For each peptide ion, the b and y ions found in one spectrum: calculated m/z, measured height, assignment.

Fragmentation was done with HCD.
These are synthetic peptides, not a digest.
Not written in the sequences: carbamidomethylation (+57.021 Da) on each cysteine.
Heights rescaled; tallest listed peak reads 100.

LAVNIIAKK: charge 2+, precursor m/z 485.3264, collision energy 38
147.113 | 32 y1;
185.128 | 100 b2;
275.208 | 43 y2;
284.197 | 8 b3;
343.732 | 4 y6^2+;
346.245 | 61 y3;
393.266 | 5 y7^2+;
398.240 | 39 b4;
428.784 | 3 y8^2+;
459.329 | 51 y4;
511.324 | 14 b5;
572.413 | 27 y5;
686.456 | 65 y6;
785.524 | 46 y7;
856.561 | 28 y8

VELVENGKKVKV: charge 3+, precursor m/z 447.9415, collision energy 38
118.086 | 7 y1;
229.118 | 100 b2;
246.181 | 54 y2;
342.202 | 13 b3;
345.250 | 11 y3;
386.756 | 12 y7^2+;
451.277 | 19 y8^2+;
473.345 | 27 y4;
500.811 | 27 y9^2+;
601.440 | 5 y5;
658.461 | 19 y6;
772.504 | 36 y7;
901.547 | 56 y8;
997.568 | 6 b9;
1000.615 | 20 y9

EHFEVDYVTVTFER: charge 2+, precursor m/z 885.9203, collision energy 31
175.119 | 11 y1;
267.109 | 100 b2;
304.162 | 2 y2;
414.177 | 50 b3;
451.230 | 5 y3;
543.220 | 24 b4;
552.278 | 16 y4;
642.288 | 13 b5;
651.346 | 10 y5;
752.394 | 29 y6;
757.315 | 10 b6;
821.399 | 20 y13^2+;
851.462 | 24 y7;
920.378 | 6 b7;
1014.525 | 41 y8;
1019.447 | 5 b8;
1129.552 | 70 y9;
1228.621 | 44 y10;
1357.663 | 49 y11;
1504.732 | 69 y12

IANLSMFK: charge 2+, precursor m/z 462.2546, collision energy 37
147.113 | 46 y1;
185.128 | 46 b2;
294.181 | 100 y2;
299.171 | 30 b3;
425.222 | 45 y3;
512.254 | 68 y4;
625.338 | 21 y5;
739.381 | 35 y6;
810.418 | 54 y7

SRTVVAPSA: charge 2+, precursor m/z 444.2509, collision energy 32
177.087 | 5 y2;
274.140 | 37 y3;
307.685 | 2 b6^2+;
345.177 | 5 y4;
356.211 | 2 b7^2+;
444.257 | 8 b4;
543.325 | 27 b5;
614.362 | 100 b6;
798.447 | 4 b8

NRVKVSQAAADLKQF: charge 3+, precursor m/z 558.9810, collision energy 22
166.086 | 6 y1;
271.151 | 2 b2;
294.145 | 32 y2;
299.195 | 1 b5^2+;
342.711 | 1 b6^2+;
370.220 | 2 b3;
406.741 | 5 b7^2+;
422.240 | 4 y3;
442.259 | 13 b8^2+;
477.778 | 18 b9^2+;
496.264 | 2 y9^2+;
513.296 | 10 b10^2+;
535.324 | 25 y4;
539.780 | 1 y10^2+;
570.810 | 76 b11^2+;
589.314 | 1 y11^2+;
597.383 | 4 b5;
627.352 | 24 b12^2+;
650.351 | 6 y5;
684.415 | 2 b6;
691.399 | 100 b13^2+;
721.388 | 10 y6;
755.428 | 7 b14^2+;
792.425 | 9 y7;
812.474 | 1 b7;
863.462 | 6 y8

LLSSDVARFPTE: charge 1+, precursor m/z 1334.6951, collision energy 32
227.175 | 6 b2;
249.108 | 3 y2;
314.207 | 3 b3;
346.161 | 20 y3;
493.229 | 16 y4;
516.266 | 13 b5;
615.335 | 7 b6;
649.330 | 8 y5;
686.372 | 4 b7;
720.367 | 9 y6;
819.436 | 100 y7;
842.473 | 45 b8;
934.463 | 3 y8;
989.541 | 14 b9;
1021.495 | 4 y9;
1108.527 | 2 y10;
1187.642 | 7 b11

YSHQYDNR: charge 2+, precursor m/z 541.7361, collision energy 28
175.119 | 5 y1;
251.103 | 2 b2;
289.162 | 47 y2;
388.162 | 12 b3;
404.189 | 4 y3;
416.688 | 100 y6^2+;
460.204 | 30 y7^2+;
516.220 | 9 b4;
567.252 | 24 y4;
679.283 | 2 b5;
695.311 | 39 y5;
794.310 | 16 b6;
832.370 | 10 y6;
919.402 | 2 y7

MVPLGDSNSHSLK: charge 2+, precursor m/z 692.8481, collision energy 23
231.116 | 4 b2;
577.794 | 100 y11^2+;
627.328 | 2 y12^2+;
944.443 | 3 y9;
1154.580 | 10 y11